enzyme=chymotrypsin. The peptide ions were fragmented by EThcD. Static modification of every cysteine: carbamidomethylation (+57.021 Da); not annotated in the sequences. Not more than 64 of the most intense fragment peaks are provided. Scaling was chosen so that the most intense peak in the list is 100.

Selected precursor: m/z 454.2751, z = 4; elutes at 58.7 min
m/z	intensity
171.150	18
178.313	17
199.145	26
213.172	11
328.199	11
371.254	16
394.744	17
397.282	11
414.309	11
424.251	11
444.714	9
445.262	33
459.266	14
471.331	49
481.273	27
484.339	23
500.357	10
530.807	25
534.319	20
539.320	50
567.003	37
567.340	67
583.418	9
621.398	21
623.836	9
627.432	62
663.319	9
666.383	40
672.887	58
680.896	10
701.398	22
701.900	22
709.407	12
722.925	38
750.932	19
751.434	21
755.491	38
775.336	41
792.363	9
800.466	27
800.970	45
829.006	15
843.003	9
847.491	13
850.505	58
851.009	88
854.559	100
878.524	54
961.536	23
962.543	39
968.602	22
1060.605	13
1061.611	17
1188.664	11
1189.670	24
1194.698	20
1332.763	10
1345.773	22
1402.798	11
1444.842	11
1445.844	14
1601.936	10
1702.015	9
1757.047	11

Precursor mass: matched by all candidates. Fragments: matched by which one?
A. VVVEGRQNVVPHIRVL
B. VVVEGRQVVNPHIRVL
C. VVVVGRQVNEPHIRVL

Answer: C
Matched b, y, c and z ions stand at 17 for A, 17 for B and 35 for C.

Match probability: 99%
Assignments: 500.357 is y4+, 680.896 is y11++, 709.407 is y12++, 539.320 is y14+++, 371.254 is z3+, 484.339 is z4+, 621.398 is z5+, 847.491 is z7+, 424.251 is z7++, 961.536 is z8+, 481.273 is z8++, 1060.605 is z9+, 530.807 is z9++, 1188.664 is z10+, 672.887 is z11++, 701.398 is z12++, 750.932 is z13++, 800.466 is z14++, 567.003 is z15+++, 199.145 is b2+, 397.282 is b4+, 414.309 is c4+, 471.331 is c5+, 627.432 is c6+, 755.491 is c7+, 854.559 is c8+, 968.602 is c9+, 1194.698 is c11+, 666.383 is c12++, 1444.842 is c13+, 722.925 is c13++, 800.970 is c14++, 534.319 is c14+++, 850.505 is c15++, 567.340 is c15+++, 962.543 is z8+H+, 1061.611 is z9+H+, 1189.670 is z10+H+, 1345.773 is z11+H+, 1402.798 is z12+H+, 171.150 is a2+, 701.900 is z12++ 13C, 751.434 is z13++ 13C, 851.009 is c15++ 13C, 1445.844 is c13+ 13C